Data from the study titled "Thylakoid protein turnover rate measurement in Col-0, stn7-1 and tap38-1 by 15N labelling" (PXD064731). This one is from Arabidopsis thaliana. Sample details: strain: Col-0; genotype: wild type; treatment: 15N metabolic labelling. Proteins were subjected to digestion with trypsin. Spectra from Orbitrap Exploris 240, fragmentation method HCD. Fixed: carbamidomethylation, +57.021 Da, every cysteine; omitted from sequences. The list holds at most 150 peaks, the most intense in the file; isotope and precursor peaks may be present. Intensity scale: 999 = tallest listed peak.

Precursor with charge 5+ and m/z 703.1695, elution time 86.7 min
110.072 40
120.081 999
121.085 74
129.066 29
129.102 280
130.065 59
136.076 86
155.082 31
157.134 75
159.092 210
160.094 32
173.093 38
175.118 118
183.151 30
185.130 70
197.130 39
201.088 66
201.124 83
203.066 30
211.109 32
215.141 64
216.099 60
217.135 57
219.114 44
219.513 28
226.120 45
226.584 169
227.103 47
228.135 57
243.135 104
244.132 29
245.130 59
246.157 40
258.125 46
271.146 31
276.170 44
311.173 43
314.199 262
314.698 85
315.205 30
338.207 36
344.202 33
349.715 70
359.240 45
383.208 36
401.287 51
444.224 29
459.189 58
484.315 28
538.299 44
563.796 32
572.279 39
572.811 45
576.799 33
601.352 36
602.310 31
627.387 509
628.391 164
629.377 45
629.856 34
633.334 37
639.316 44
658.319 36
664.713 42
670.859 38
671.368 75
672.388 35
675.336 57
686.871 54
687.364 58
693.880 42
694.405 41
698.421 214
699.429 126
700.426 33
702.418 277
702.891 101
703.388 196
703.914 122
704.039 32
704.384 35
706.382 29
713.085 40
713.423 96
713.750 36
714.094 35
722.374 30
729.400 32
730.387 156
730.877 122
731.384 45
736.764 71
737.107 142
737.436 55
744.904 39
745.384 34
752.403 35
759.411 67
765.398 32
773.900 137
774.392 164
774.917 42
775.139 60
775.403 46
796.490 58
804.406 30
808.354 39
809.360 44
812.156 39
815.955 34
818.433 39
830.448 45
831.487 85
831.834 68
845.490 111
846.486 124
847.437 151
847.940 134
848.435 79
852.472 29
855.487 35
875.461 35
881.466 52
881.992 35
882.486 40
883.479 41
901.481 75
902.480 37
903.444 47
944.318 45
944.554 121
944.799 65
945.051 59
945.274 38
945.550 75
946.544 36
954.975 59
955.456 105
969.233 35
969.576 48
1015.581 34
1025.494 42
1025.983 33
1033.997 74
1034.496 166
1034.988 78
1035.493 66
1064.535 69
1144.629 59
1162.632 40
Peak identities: 175.118 -> y_1 +R, 246.157 -> y_2 +A, 359.240 -> y_3 +L, 601.352 -> y_5 +NQ, 729.400 -> y_6 +Q, 830.448 -> y_7 +T, 901.481 -> y_8 +A, 1144.629 -> y_10 +DK, 572.811 -> y_10^2, 686.871 -> y_12^2 +DL, 730.387 -> y_13^2 +S, 773.900 -> y_14^2 +S, 847.437 -> y_15^2 +F, 954.975 -> y_17^2 +SQ, 484.315 -> b_4, 796.490 -> b_7 +LAQ, 883.479 -> y_8-H2O, 563.796 -> y_10-H2O^2, 765.398 -> y_14-NH3^2, 120.081 -> immonium F, 121.085 -> immonium F 13C, 847.940 -> y_15^2 13C, 848.435 -> y_15^2 13C2, 902.480 -> y_8 13C
Matches:
1. LKLELAQFAELEAFSQFSSDLDKATQNQLAR	90%
Modified residues: none
Theoretical neutral mass: 3510.7995 Da
Share of listed intensity explained: 23%
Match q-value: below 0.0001
Protein: ATP synthase subunit alpha, chloroplastic (atpA, P56757)
Order not shown by the fragments: L1-E4, L5-Q7, F8-F14, S15-Q16, D20-L21, D22-K23, N27-Q28